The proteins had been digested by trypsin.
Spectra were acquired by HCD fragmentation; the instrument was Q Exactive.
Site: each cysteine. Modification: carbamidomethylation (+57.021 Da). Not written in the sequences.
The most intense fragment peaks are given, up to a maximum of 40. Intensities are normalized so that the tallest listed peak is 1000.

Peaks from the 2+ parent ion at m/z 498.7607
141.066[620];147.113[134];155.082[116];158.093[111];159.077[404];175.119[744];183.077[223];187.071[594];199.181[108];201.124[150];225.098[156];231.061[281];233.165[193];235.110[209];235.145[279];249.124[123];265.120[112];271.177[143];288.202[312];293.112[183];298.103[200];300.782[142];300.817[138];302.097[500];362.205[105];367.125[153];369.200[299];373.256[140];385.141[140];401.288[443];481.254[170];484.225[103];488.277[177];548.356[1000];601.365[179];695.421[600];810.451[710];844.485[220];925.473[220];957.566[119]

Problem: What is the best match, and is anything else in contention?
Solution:
#1 ADDFFLLR	0.99

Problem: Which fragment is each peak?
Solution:
y1-NH3	158.093
a2	159.077
y1	175.119
b2	187.071
int. DD	231.061
y2-NH3	271.177
y2	288.202
b3	302.097
y3	401.288
y4	548.356
y5	695.421
y6	810.451
y7	925.473
Apparently also in the isolation window: VYEFLDKLDVVR, charge 3, m/z 499.28; its peaks: y3 373.256, y5 601.365, y7 844.485, y8 957.566